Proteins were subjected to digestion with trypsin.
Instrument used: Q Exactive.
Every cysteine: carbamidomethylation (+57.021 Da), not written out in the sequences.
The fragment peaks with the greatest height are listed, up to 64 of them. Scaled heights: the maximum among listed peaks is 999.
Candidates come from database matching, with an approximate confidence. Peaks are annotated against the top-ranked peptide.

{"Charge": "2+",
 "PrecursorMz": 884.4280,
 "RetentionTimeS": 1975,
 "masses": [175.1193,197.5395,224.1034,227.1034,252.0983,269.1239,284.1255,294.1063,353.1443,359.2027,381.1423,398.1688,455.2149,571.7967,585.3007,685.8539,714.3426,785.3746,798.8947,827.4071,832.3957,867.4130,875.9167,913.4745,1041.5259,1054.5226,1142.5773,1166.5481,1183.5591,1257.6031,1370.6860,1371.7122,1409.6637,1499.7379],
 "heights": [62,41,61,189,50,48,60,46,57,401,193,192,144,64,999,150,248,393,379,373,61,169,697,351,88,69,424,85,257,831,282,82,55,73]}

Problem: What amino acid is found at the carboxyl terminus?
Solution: The residue is arginine (R).

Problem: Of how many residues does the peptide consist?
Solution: 16 residues.

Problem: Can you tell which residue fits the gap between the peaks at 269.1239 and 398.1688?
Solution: Delta = 129.0449; match: glutamate (E) (residue mass 129.0426).

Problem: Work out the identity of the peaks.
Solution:
mz,ion
175.1193,y1+
227.1034,internal PE
252.0983,b3-NH3+
269.1239,b3+
284.1255,internal GPE
359.2027,y3+
381.1423,b4-NH3+
398.1688,b4+
455.2149,internal PEID
571.7967,y10++
585.3007,y5+
685.8539,y12++
714.3426,y6+
785.3746,y7+
798.8947,y14++
827.4071,y15++
875.9167,p-NH3++
913.4745,y8+
1041.5259,y9+
1054.5226,b10+
1142.5773,y10+
1166.5481,b11-NH3+
1183.5591,b11+
1257.6031,y11+
1370.6860,y12+
1409.6637,b13+
1499.7379,y13+

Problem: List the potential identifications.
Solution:
1) NGPEIDTQKAEPEPSR (99%)